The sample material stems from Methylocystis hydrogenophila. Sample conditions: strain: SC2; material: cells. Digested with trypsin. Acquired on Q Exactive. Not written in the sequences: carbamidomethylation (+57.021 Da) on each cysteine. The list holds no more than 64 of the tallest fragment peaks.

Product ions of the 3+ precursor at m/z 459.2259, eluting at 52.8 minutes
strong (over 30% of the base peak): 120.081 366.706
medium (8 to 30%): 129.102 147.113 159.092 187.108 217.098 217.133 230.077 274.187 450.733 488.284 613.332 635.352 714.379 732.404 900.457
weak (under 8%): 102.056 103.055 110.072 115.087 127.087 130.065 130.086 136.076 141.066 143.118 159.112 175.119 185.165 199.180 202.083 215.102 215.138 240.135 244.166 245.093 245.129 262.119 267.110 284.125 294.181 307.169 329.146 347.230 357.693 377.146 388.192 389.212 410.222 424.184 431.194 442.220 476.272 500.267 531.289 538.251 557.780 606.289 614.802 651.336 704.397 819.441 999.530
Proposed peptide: FNDVWTHESLK (confidence 99%)
Mods: none; Chemical formula: C63H90N16O19; Theoretical neutral mass: 1374.6568 Da; Intensity explained: 57%; Protein: Succinyl-diaminopimelate desuccinylase (dapE, A0ABX6EF82); Precursor neutral mass: 1374.656 Da; Order not fixed by the main ion series: S9-L10
Assigned peaks:
120.081,F immonium
159.092,W immonium
187.108,DV-CO internal
900.457,y7
714.379,y6
230.077,ND internal
147.113,y1
450.733,y7²⁺
129.102,y1-H2O
613.332,y5
130.086,y1-NH3
442.220,y7-NH3²⁺
110.072,H immonium
329.146,NDV internal
245.093,b2-NH3
476.272,y4
500.267,y8²⁺
262.119,b2
557.780,y9²⁺
614.802,y10²⁺
347.230,y3
377.146,b3
357.693,y6²⁺
202.083,ND-CO internal
307.169,y5²⁺
999.530,y8
267.110,HE internal
215.102,DV internal
102.056,E immonium